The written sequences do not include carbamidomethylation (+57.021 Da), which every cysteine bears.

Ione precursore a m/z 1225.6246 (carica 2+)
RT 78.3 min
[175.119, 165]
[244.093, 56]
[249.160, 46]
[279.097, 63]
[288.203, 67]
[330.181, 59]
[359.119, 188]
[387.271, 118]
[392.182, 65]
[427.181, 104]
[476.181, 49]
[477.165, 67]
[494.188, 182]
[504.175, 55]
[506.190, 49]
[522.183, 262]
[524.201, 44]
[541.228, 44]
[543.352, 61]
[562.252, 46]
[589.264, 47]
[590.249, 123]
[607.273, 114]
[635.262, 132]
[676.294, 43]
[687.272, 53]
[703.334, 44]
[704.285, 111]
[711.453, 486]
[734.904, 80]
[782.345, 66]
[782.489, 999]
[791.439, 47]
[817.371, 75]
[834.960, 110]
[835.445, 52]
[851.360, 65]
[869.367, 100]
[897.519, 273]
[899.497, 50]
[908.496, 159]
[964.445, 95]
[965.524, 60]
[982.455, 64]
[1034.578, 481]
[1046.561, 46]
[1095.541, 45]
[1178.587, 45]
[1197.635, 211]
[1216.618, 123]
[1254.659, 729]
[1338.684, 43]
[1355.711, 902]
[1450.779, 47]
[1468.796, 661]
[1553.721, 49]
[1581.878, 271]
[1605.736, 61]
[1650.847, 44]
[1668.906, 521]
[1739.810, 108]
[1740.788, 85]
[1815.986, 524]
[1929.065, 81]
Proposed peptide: GGEDYIFSLLTGYHDAPAGVVLR - very high, 99%
Chemical formula: C112H168N28O34
Calculated monoisotopic mass: 2449.2278 Da
Cleavages seen: 18 of 22
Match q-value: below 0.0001
From protein: Cytochrome c1, heme protein, mitochondrial (Cyt-c1, Q9VRL0)
Taxon: Drosophila melanogaster
Observed mass: 2449.235 Da
Order taken from the database: G1-E3, P17-A18, G19-V20
Explained peaks: y1 (175.119); y2 (288.203); y3 (387.271); y5 (543.352); y7 (711.453); y8 (782.489); y9 (897.519); y10 (1034.578); y11 (1197.635); y12 (1254.659); y13 (1355.711); y14 (1468.796); y14++ (734.904); y15 (1581.878); y15++ (791.439); y16 (1668.906); y16++ (834.960); y17 (1815.986); y17++ (908.496); y18 (1929.065); y19++ (1046.561); b3 (244.093); b4 (359.119); b5 (522.183); b6 (635.262); b7 (782.345); b8 (869.367); b9 (982.455); b10 (1095.541); b14 (1553.721); b16 (1739.810); y13-NH3 (1338.684); y14-H2O (1450.779); y17-H2O++ (899.497); b5-H2O (504.175); b8-H2O (851.360); b9-H2O (964.445); b11-H2O (1178.587); a5 (494.188); a6 (607.273); parent-H2O++ (1216.618); int(DY) (279.097); int(DYI) (392.182)

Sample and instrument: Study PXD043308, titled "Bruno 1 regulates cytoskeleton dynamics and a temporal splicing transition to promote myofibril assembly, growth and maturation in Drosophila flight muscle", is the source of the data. The biological material was derived from Drosophila melanogaster. Sample conditions: material: flight muscle. Proteins were subjected to digestion with trypsin. Acquisition: HCD on Q Exactive HF.